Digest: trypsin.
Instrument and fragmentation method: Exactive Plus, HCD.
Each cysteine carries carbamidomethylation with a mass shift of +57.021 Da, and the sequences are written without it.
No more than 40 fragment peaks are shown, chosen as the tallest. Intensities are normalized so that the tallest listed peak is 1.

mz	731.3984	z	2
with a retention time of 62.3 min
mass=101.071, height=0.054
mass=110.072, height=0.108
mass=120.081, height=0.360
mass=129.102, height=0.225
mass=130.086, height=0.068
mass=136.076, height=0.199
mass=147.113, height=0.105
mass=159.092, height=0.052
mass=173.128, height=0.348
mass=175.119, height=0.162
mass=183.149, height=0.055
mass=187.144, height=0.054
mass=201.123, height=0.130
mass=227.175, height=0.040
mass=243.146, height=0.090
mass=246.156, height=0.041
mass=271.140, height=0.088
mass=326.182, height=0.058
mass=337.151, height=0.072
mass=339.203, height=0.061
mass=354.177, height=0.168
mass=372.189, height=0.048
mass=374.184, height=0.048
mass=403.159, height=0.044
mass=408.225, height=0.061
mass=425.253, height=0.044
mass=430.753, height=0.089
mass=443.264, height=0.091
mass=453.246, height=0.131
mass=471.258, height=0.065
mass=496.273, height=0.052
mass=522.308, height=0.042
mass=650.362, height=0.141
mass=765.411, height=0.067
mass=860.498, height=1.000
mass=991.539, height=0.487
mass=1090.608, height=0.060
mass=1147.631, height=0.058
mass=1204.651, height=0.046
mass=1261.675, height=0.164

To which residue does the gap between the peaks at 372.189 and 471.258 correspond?
Spacing 99.069 -> valine (V), residue mass 99.068.

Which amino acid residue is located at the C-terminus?
Arginine, i.e. R.

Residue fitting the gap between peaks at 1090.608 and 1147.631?
Difference 57.023, in line with glycine (G) (residue mass 57.021).

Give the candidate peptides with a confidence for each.
1. SLGGGVMPIGAYIAR: very high, 99%

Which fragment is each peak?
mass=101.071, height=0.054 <?>
mass=110.072, height=0.108 <?>
mass=120.081, height=0.360 <?>
mass=129.102, height=0.225 <?>
mass=130.086, height=0.068 <?>
mass=136.076, height=0.199 <imm(Y)>
mass=147.113, height=0.105 <?>
mass=159.092, height=0.052 <?>
mass=173.128, height=0.348 <a2+>
mass=175.119, height=0.162 <y1+>
mass=183.149, height=0.055 <?>
mass=187.144, height=0.054 <?>
mass=201.123, height=0.130 <b2+>
mass=227.175, height=0.040 <?>
mass=243.146, height=0.090 <?>
mass=246.156, height=0.041 <y2+>
mass=271.140, height=0.088 <int. GGGV>
mass=326.182, height=0.058 <?>
mass=337.151, height=0.072 <?>
mass=339.203, height=0.061 <int. PIGA>
mass=354.177, height=0.168 <b5-H2O+>
mass=372.189, height=0.048 <b5+>
mass=374.184, height=0.048 <?>
mass=403.159, height=0.044 <?>
mass=408.225, height=0.061 <?>
mass=425.253, height=0.044 <?>
mass=430.753, height=0.089 <y8++>
mass=443.264, height=0.091 <a6+>
mass=453.246, height=0.131 <b6-H2O+>
mass=471.258, height=0.065 <b6+>
mass=496.273, height=0.052 <y9++>
mass=522.308, height=0.042 <y4+>
mass=650.362, height=0.141 <y6+>
mass=765.411, height=0.067 <?>
mass=860.498, height=1.000 <y8+>
mass=991.539, height=0.487 <y9+>
mass=1090.608, height=0.060 <y10+>
mass=1147.631, height=0.058 <y11+>
mass=1204.651, height=0.046 <y12+>
mass=1261.675, height=0.164 <y13+>

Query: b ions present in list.
b2, b5 and b6.

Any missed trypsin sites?
No site was missed.